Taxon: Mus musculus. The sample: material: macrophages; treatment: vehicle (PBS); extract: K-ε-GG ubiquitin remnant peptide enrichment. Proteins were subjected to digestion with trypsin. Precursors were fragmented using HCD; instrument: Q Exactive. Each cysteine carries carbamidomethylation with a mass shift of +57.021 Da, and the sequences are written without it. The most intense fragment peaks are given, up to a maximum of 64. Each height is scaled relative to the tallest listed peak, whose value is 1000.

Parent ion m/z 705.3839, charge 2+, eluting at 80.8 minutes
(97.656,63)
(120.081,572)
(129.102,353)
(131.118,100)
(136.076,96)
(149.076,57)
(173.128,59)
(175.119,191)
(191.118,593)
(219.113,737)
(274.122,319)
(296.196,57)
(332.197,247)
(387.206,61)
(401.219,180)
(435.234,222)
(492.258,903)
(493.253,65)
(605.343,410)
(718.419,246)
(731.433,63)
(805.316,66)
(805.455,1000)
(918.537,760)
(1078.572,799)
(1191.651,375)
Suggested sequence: AFLCLSLIGPYR - near certain, 99%
Modifications: only the fixed ones
Elemental formula: C66H104N16O16S
Precursor error: -0.3 ppm
Matched intensity: 88%
Bonds covered: 9 of 11
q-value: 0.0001
Protein: Protein RRP5 homolog (Pdcd11, Q6NS46)
Assigned peaks: immonium F 120.08 | immonium Y 136.08 | y1 175.12 | a2 191.12 | b2 219.11 | int. LC 274.12 | b3 332.20 | int. LCL 387.21 | y3 435.23 | y4 492.26 | y5 605.34 | y6 718.42 | y7 805.46 | y8 918.54 | y9 1078.57 | y10 1191.65